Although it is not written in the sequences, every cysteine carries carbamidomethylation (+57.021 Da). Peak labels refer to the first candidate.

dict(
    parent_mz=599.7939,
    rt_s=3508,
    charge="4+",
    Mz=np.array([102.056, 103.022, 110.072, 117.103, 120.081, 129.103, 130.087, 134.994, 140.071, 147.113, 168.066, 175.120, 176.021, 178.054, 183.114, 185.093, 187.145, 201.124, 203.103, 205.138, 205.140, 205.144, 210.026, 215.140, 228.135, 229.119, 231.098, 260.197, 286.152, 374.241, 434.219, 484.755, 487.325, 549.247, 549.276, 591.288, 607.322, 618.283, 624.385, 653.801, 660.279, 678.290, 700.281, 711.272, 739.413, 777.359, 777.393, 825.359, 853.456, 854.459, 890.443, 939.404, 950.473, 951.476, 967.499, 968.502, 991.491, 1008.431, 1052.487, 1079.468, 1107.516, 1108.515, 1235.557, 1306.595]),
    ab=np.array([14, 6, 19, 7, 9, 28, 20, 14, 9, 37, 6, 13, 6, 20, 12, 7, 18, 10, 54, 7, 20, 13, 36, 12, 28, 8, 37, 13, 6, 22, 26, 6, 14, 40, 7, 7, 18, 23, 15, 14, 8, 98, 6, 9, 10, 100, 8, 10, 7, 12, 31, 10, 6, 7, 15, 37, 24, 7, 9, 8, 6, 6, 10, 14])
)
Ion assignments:
y1 +R 175.120
y3 +MQ 434.219
y4 +D 549.247
y5 +E 678.290
y6 +V 777.359
y7 +L 890.443
y8 +T 991.491
b2 +VQ 228.135
b5 +ELH 607.322
b11 1235.557
b11^2 618.283
b12 +A 1306.595
b12^2 653.801
y2-NH3 286.152
y5-H2O 660.279
int(VT-H2O) 183.114
int(TL-CO) 187.145
int(VT) 201.124
int(TL) 215.140
int(VE) 229.119
immonium E 102.056
immonium H 110.072
Interpretation: VQELHPESGEEAVTLVEDMQR [99%]
Mods: none | Theoretical neutral mass: 2395.1326 Da | Mass error: +5.8 ppm | Protein match: Zinc finger protein 263 (ZNF263, O14978) | Taxon: Homo sapiens | Precursor neutral mass: 2395.146 Da | Stretches of unproven order: V1-Q2, E3-H5, P6-E11, M19-Q20

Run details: The sample was prepared from Homo sapiens. Protease: trypsin. Note that fragmentation was by HCD.